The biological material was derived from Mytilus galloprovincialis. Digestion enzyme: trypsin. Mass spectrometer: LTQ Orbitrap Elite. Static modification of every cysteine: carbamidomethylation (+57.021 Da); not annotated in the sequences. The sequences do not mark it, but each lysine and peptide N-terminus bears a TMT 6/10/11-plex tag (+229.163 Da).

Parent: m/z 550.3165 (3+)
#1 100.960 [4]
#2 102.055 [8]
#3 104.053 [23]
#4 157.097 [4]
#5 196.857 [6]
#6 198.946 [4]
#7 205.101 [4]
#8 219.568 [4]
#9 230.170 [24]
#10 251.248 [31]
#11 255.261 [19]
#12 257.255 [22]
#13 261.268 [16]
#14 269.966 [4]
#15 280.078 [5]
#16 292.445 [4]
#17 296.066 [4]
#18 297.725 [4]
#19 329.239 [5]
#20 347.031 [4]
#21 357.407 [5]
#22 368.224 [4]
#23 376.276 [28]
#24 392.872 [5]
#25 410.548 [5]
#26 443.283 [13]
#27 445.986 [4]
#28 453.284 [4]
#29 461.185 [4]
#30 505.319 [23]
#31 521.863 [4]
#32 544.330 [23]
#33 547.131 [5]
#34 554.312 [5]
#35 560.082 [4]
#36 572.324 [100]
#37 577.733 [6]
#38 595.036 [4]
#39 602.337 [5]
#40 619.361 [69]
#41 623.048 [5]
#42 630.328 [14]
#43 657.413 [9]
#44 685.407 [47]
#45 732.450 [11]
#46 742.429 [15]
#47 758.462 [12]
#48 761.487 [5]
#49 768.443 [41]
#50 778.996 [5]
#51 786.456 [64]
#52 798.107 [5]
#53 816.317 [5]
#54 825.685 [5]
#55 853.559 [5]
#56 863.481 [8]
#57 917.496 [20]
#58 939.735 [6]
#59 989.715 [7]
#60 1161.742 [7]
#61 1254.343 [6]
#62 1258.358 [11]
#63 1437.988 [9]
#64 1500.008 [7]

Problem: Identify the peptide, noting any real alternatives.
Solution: VNELTMLNEK
ID confidence: 99%

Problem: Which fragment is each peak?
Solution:
- y1, 376.28
- y2, 505.32
- y3, 619.36
- y4, 732.45
- y5, 863.48
- b1, 329.24
- b2, 443.28
- b3, 572.32
- b4, 685.41
- b5, 786.46
- b6, 917.50
- y3-NH3, 602.34
- b3-H2O, 554.31
- b5-H2O, 768.44
- a3, 544.33
- a4, 657.41
- a5, 758.46
- immonium E, 102.06
- immonium M, 104.05
- intact tag, 230.17

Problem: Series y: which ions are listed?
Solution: y1, y2, y3, y4 and y5.

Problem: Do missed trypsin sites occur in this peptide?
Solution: No.